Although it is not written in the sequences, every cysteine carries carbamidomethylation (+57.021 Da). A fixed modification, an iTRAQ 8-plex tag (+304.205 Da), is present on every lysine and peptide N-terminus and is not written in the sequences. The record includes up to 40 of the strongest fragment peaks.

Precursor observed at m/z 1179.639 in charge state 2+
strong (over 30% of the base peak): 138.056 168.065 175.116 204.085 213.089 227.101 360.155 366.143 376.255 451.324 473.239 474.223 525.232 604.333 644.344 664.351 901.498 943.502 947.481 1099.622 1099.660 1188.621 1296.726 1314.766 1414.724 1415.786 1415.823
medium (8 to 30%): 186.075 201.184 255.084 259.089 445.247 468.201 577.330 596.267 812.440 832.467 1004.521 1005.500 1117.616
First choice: ANSPLNVVSQTPEIPDFLL
Confidence in the match: 90%
Mods: only the fixed ones | Calculated mass: 2357.2785 Da | Share of listed intensity explained: 33% | Bond coverage: 6 of 18 | Observed mass: 2357.263 Da | Stretches of unproven order: N2-S3, P4-N6, S9-T11, P12-I14, P15-L19
Annotated peaks:
- int(PDF), 360.155
- b1, 376.255
- int(IPDF), 473.239
- b3, 577.330
- y5, 604.333
- b6, 901.498
- y8, 943.502
- b8, 1099.660
- b10-H2O, 1296.726
- b11, 1415.786

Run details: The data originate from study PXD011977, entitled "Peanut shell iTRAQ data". organism=Arachis hypogaea. Experimental condition: run type: fraction series; material: shell; extract: high-pH reversed-phase peptide fraction; itraq channels: mixed treatment conditions. Proteins were cut into peptides with trypsin. Tandem mass spectra were obtained on TripleTOF 5600.